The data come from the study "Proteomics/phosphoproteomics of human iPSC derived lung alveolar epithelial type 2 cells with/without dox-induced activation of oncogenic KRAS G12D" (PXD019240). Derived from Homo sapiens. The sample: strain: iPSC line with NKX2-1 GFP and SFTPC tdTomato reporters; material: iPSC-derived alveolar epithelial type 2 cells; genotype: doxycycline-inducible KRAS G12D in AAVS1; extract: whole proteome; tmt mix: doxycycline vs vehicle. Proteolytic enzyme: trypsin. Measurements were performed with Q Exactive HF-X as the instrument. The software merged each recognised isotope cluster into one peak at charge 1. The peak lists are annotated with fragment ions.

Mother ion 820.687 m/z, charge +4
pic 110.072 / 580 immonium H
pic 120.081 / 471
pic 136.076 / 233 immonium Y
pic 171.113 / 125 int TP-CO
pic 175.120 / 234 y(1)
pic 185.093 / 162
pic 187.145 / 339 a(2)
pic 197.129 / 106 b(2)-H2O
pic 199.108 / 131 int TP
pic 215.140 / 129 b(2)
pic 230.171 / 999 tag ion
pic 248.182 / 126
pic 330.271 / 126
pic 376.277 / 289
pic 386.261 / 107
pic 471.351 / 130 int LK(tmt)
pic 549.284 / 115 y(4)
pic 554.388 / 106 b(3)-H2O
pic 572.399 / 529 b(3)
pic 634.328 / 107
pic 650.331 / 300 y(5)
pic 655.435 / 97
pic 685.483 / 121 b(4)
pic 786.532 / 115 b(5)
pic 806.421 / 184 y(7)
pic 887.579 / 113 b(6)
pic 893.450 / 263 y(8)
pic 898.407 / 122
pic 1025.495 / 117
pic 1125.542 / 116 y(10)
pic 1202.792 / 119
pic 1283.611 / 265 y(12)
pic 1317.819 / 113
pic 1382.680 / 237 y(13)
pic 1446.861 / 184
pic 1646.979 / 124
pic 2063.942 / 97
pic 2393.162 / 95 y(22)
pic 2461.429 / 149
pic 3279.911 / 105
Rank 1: TLK(tmt)LTTPTYGDLNHLVSATMSGVTTC(cam)LR
Conf.: very likely
Calculated monoisotopic mass: 3278.7206 Da | Matched intensity: 68% | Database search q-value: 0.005 | Precursor neutral mass: 3278.719 Da | Stretches of unproven order: T1-L2, P7-L15, S17-A18, T19-M20, G22-V23, T25-L27